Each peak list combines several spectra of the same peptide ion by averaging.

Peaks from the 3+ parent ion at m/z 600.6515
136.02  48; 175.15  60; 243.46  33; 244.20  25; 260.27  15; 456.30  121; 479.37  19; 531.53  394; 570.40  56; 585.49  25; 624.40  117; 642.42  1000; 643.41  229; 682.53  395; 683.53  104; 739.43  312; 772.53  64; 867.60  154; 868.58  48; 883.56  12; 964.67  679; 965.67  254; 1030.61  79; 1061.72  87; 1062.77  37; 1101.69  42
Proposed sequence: RSPDADPPPGGAPVPTIR (confident)
Formula: C78H126N24O25
Bonds covered: 9 of 17
Order not fixed by the main ion series: R1-S2, P3-D4, A5-D6, G10-A12, V14-I17
Assignments: 642.42 = b6 | 964.67 = y10 | 682.53 = y6 | 531.53 = y11++ | 739.43 = b7 | 965.67 = y10 iso1 | 643.41 = b6 iso1 | 867.60 = y9 | 456.30 = b4 | 624.40 = b6-H2O | 683.53 = y6 iso1 | 1061.72 = y11 | 1030.61 = b11-NH3 | 175.15 = y1 | 868.58 = y9 iso1 | 1101.69 = b12-NH3 | 1062.77 = y11 iso1 | 585.49 = y5 | 244.20 = b2

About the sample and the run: Derived from Zea mays. Dissociation method: HCD. Low-resolution MS/MS; allow 0.5 m/z on fragment masses.